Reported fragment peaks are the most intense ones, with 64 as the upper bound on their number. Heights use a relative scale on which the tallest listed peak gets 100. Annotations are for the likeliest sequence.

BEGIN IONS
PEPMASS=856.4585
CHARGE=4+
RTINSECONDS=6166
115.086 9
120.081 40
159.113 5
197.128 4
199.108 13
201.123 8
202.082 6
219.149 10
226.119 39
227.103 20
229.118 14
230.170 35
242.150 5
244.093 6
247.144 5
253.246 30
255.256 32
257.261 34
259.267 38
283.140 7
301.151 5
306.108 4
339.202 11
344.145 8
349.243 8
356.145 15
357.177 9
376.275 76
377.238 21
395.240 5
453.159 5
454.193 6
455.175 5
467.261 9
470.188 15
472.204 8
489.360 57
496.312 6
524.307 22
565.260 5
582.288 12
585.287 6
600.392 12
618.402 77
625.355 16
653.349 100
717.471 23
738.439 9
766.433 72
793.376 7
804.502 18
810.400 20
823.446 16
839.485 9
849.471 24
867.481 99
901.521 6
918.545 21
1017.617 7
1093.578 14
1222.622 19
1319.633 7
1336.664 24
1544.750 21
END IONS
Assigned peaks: 376.275 y(1) | 489.360 y(2) | 618.402 y(3) | 717.471 y(4) | 804.502 y(5) | 918.545 y(6) | 1017.617 y(7) | 377.238 b(1) | 524.307 b(2) | 653.349 b(3) | 766.433 b(4) | 867.481 b(5) | 1093.578 b(7) | 1222.622 b(8) | 1336.664 b(9) | 600.392 y(3)-18 | 901.521 y(6)-17 | 849.471 b(5)-18 | 1319.633 b(9)-17 | 1544.750 b(11)-17 | 349.243 a(1) | 496.312 a(2) | 625.355 a(3) | 738.439 a(4) | 839.485 a(5) | 199.108 internal TP | 201.123 internal DL-28 | 202.082 internal NS | 219.149 internal FV-28 | 226.119 internal PQ | 227.103 internal PE | 229.118 internal DL | 242.150 internal QL | 244.093 internal EN | 247.144 internal FV | 283.140 internal VNS-18 | 301.151 internal VNS | 339.202 internal PQL | 344.145 internal DLD | 356.145 internal PEE | 357.177 internal LQD | 467.261 internal PQLQ | 470.188 internal PEEN | 472.204 internal QDLD | 582.288 internal PQLQD | 120.081 imm. F | 230.170 tag ion
Ranking:
1. [TMT6plex]-FFEITPEENPQLQDLDIFVNSVEIK[TMT6plex] (very strong, 99%)
Modified residues: a TMT 6/10/11-plex tag on the N-terminus and a TMT 6/10/11-plex tag on K25; Formula: C152[13C]8H246N32[15N]2O48; Matched intensity: 82%; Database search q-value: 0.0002; Protein: Cupin type-1 domain-containing protein (KIW84_056125, A0A9D5AGJ1); Position in protein: 270-294; Order not fixed by the main ion series: P6-E7, P10-F18

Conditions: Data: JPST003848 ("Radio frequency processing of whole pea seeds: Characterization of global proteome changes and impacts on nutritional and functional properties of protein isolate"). Species: Lathyrus oleraceus subsp. oleraceus. Proteins were subjected to digestion with trypsin. The spectra were recorded on Q Exactive.